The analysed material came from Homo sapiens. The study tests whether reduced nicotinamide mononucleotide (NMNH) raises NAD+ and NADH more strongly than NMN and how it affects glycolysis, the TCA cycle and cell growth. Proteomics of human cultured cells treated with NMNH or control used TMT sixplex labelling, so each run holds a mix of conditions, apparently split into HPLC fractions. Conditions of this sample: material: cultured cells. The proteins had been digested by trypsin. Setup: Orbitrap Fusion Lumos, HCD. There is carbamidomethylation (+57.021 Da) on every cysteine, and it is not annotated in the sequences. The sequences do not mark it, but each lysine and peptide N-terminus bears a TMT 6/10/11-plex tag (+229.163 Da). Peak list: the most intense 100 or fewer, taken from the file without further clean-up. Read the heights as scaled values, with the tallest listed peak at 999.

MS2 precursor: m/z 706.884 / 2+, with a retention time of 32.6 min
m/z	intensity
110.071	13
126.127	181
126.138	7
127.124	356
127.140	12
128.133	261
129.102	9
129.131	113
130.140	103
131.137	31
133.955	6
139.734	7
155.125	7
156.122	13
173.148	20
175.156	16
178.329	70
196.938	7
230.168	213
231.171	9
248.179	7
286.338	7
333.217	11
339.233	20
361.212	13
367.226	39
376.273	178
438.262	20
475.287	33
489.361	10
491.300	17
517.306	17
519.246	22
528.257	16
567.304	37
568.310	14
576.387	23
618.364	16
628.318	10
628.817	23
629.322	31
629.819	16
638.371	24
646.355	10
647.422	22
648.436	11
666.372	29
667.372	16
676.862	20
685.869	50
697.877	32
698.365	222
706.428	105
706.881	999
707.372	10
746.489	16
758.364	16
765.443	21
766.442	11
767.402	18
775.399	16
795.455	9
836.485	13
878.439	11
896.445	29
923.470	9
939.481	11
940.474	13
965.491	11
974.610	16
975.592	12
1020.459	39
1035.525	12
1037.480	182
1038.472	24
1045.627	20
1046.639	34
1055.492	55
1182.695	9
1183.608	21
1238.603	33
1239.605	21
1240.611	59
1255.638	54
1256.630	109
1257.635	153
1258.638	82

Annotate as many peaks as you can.
y1 = 376.273 | y2 = 491.300 | y3 = 638.371 | y4 = 767.402 | y5 = 896.445 | b1 = 361.212 | b2 = 517.306 | b3 = 646.355 | b4 = 775.399 | b6 = 1037.480 | b6²⁺ = 519.246 | y5-H2O = 878.439 | y6-NH3 = 1035.525 | b3-NH3 = 629.322 | b4-NH3 = 758.364 | b6-NH3 = 1020.459 | a1 = 333.217 | a3 = 618.364 | precursor-H2O²⁺ = 697.877 | precursor-NH3²⁺ = 698.365 | precursor²⁺ = 706.881 | intact tag = 230.168 | tag reporter = 126.127 | tag reporter = 127.124 | tag reporter = 128.133 | tag reporter = 129.131 | tag reporter = 130.140 | tag reporter = 131.137 | intact tag isotope = 231.171

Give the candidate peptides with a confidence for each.
MREEFDK
Probability correct: 98%
Probable second peptide in the scan: HAEVVASIK, 2+, precursor 706.44. Ions: b2 = 438.262 | b3 = 567.304 | y3 = 576.387 | y4 = 647.422 | b4 = 666.372 | y5 = 746.489 | b5 = 765.443